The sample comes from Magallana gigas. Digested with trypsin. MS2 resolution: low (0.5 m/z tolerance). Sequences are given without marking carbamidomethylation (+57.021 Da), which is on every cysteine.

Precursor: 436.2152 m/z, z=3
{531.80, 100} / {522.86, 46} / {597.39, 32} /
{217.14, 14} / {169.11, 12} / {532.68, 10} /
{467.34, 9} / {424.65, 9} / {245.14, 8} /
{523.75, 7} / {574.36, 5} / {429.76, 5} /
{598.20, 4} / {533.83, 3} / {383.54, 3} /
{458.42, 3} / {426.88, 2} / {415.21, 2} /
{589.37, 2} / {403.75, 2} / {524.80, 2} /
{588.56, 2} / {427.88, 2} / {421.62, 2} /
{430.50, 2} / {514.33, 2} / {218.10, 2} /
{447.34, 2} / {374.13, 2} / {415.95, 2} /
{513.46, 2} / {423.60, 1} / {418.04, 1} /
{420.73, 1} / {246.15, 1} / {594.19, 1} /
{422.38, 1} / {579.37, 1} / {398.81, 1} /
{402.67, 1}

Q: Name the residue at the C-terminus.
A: The residue is lysine (K).

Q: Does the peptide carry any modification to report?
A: Negative.

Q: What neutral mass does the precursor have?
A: It comes to 1305.624 Da, via (m/z − 1.00728) × 3.

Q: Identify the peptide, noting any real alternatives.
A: LMEEKDNSVNK (99%)

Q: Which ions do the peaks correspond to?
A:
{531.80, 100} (y9^2) / {522.86, 46} (y9-H2O^2) / {597.39, 32} (y10^2) /
{217.14, 14} (a2) / {169.11, 12} (n/a) / {532.68, 10} (n/a) /
{467.34, 9} (y8^2) / {424.65, 9} (n/a) / {245.14, 8} (b2) /
{523.75, 7} (n/a) / {574.36, 5} (n/a) / {429.76, 5} (n/a) /
{598.20, 4} (n/a) / {533.83, 3} (n/a) / {383.54, 3} (n/a) /
{458.42, 3} (n/a) / {426.88, 2} (n/a) / {415.21, 2} (n/a) /
{589.37, 2} (n/a) / {403.75, 2} (n/a) / {524.80, 2} (n/a) /
{588.56, 2} (n/a) / {427.88, 2} (n/a) / {421.62, 2} (n/a) /
{430.50, 2} (n/a) / {514.33, 2} (n/a) / {218.10, 2} (n/a) /
{447.34, 2} (n/a) / {374.13, 2} (n/a) / {415.95, 2} (n/a) /
{513.46, 2} (n/a) / {423.60, 1} (n/a) / {418.04, 1} (n/a) /
{420.73, 1} (n/a) / {246.15, 1} (n/a) / {594.19, 1} (n/a) /
{422.38, 1} (n/a) / {579.37, 1} (n/a) / {398.81, 1} (n/a) /
{402.67, 1} (n/a)

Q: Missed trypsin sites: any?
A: Total missed: 1 (after K5).

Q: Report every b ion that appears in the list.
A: b2.